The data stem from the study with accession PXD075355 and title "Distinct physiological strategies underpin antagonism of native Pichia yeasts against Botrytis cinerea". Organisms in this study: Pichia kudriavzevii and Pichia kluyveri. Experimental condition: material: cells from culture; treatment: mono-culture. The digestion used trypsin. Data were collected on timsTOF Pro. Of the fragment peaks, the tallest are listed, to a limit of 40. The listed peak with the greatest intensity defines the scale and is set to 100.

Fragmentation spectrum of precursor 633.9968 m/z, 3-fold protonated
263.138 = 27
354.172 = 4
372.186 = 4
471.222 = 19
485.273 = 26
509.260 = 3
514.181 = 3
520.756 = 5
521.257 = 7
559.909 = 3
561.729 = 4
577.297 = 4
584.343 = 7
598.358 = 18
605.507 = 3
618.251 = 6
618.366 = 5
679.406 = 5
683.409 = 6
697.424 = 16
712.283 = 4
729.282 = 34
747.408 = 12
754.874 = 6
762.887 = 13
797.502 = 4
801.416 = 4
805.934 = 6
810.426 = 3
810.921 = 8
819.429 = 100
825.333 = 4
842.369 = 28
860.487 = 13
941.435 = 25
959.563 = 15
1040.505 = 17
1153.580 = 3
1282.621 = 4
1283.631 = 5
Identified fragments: 263.14: y2, 618.37: y5, 747.41: y6, 860.49: y7, 959.56: y8, 729.28: b7, 842.37: b8, 941.44: b9, 471.22: b9(2+), 1040.51: b10, 520.76: b10(2+), 1153.58: b11, 577.30: b11(2+), 1282.62: b12, 762.89: b14(2+), 819.43: b15(2+), 825.33: b8-NH3, 810.43: b15-H2O(2+), 810.92: b15-NH3(2+), 372.19: int. ENK, 485.27: int. IENK, 1283.63: b12+i
Potential peptides: {"SHSSDSQIVVIENKIPF": "secure, 99%"}
PTMs: none
Theoretical neutral mass: 1898.9738 Da
Mass error: -2.7 ppm
Share of listed intensity explained: 78%
Measured neutral mass: 1898.969 Da
Peptide ends: one end was not made by the enzyme
Stretches of unproven order: S1-Q7, N13-K14, P16-F17